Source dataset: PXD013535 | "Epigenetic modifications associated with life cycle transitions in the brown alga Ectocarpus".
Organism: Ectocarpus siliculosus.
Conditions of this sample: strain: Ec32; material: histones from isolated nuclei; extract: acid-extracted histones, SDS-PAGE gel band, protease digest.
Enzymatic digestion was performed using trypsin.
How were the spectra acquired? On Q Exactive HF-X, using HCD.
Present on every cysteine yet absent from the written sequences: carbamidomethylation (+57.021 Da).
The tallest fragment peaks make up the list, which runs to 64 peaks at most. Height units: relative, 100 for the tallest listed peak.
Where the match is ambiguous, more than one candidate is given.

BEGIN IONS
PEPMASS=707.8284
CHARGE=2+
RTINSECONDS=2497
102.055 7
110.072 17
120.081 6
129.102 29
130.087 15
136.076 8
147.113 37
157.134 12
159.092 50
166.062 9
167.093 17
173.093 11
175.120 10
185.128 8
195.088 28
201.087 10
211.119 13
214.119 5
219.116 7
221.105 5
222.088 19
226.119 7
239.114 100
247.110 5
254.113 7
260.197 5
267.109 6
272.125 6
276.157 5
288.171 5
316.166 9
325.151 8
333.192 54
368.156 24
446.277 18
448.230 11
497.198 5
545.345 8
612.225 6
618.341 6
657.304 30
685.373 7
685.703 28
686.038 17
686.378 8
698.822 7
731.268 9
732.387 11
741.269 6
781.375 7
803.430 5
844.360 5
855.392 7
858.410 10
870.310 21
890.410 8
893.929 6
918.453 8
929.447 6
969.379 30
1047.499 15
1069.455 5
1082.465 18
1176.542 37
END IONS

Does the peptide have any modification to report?
Modifications to report: none.

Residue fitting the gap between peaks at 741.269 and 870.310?
Peak-to-peak difference 129.041; matches glutamate (E), residue mass 129.043.

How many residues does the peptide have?
Number of residues: 11.

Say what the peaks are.
m/z 147.11: y1
m/z 333.19: y2
m/z 446.28: y3
m/z 545.35: y4
m/z 803.43: y6
m/z 918.45: y7
m/z 1047.50: y8
m/z 1176.54: y9
m/z 657.30: y10²⁺
m/z 239.11: b2
m/z 368.16: b3
m/z 497.20: b4
m/z 612.23: b5
m/z 741.27: b6
m/z 870.31: b7
m/z 969.38: b8
m/z 1082.47: b9
m/z 129.10: y1-H2O
m/z 130.09: y1-NH3
m/z 316.17: y2-NH3
m/z 221.11: b2-H2O
m/z 211.12: a2
m/z 698.82: parent-H2O²⁺
m/z 267.11: int(HE)
m/z 102.06: imm. E
m/z 110.07: imm. H
m/z 159.09: imm. W

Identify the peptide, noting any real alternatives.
{"THEEDEEVLWK": "confident"}

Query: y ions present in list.
y1, y2, y3, y4, y6, y7, y8, y9 and y10.